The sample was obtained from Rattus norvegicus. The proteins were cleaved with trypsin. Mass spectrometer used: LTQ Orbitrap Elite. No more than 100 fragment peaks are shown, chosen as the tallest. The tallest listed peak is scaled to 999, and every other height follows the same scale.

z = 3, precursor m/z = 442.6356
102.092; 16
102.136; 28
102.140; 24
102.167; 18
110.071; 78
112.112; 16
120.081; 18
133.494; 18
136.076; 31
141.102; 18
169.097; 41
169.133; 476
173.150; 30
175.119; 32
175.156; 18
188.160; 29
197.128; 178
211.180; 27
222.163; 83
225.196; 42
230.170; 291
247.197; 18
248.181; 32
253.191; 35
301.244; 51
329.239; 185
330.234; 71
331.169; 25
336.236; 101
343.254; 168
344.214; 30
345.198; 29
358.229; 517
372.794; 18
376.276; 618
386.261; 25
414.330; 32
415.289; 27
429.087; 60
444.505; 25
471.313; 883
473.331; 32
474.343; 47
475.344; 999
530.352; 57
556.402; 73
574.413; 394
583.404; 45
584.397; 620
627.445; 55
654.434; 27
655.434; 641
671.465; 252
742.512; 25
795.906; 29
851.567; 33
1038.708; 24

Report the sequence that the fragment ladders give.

Given a precursor m/z of 442.6356 and a charge of 3+, the neutral mass equals 1324.885 Da.

y series, read from the C-terminus, starting from water plus a proton (19.018):
y1 376.276: +357.258 = K(+229.16)
y2 475.344: +99.068 = V
y3 574.413: +99.069 = V
y4 671.465: +97.052 = P
From the last y ion to the intact peptide (MH+): 654.43 = a gap (residues unknown)

b-ion ladder, read starting at the N-terminus, from a single proton (1.007):
b1 358.229: +357.222 = Q with the terminal +229.16
b2 471.313: +113.084 = L/I
b3 584.397: +113.084 = L/I
b4 655.434: +71.037 = A

Assigned peptide [+229.1629]-QILAPVVK[+229.1629], theoretical mass 1324.885 Da. The ladders do not distinguish L from I.

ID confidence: 98%
Identified fragments: y2 = 475.34, b2 = 471.31, b4 = 655.43, b3 = 584.40, y1 = 376.28, b1 = 358.23, int PV-CO = 169.13, y3 = 574.41, tag ion = 230.17, y4 = 671.47, int PV = 197.13, y4²⁺ = 336.24, a3 = 556.40, a1 = 330.23, int AP = 169.10, y4-NH3 = 654.43, int AP-CO = 141.10